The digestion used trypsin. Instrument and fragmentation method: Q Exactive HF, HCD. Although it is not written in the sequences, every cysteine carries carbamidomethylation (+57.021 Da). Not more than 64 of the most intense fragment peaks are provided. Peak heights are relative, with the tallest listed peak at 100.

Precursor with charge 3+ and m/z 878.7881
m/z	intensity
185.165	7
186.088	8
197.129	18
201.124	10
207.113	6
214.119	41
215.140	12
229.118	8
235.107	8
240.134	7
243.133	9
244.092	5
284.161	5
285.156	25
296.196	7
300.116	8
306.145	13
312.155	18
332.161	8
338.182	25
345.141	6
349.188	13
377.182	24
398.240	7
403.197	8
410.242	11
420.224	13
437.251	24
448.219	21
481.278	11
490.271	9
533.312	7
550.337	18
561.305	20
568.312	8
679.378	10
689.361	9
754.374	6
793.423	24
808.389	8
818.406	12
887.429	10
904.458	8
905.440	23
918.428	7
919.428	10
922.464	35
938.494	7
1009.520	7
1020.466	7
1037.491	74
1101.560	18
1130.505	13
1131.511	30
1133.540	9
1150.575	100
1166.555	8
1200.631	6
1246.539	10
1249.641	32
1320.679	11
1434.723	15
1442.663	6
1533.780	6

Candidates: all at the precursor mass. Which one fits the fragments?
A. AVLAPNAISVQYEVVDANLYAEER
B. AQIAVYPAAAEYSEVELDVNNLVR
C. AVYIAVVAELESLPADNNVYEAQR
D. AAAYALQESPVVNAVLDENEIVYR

D

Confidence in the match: secure, 99%
Assignments: [(338.182, "y2"), (437.251, "y3"), (550.337, "y4"), (679.378, "y5"), (793.423, "y6"), (922.464, "y7"), (1037.491, "y8"), (1150.575, "y9"), (1249.641, "y10"), (1320.679, "y11"), (1434.723, "y12"), (1533.780, "y13"), (214.119, "b3"), (377.182, "b4"), (448.219, "b5"), (561.305, "b6"), (689.361, "b7"), (818.406, "b8"), (905.440, "b9"), (1101.560, "b11"), (1200.631, "b12"), (420.224, "y3-NH3"), (533.312, "y4-NH3"), (904.458, "y7-H2O"), (1020.466, "y8-NH3"), (1133.540, "y9-NH3"), (887.429, "b9-H2O"), (349.188, "a4"), (186.088, "int NA"), (197.129, "int PV"), (201.124, "int LD-CO"), (207.113, "int AY-CO"), (215.140, "int EI-CO"), (229.118, "int LD"), (235.107, "int AY"), (243.133, "int EI"), (244.092, "int EN"), (284.161, "int SPV"), (285.156, "int VNA"), (296.196, "int PVV"), (306.145, "int AAY"), (345.141, "int QES"), (398.240, "int NAVL"), (410.242, "int PVVN"), (481.278, "int PVVNA")]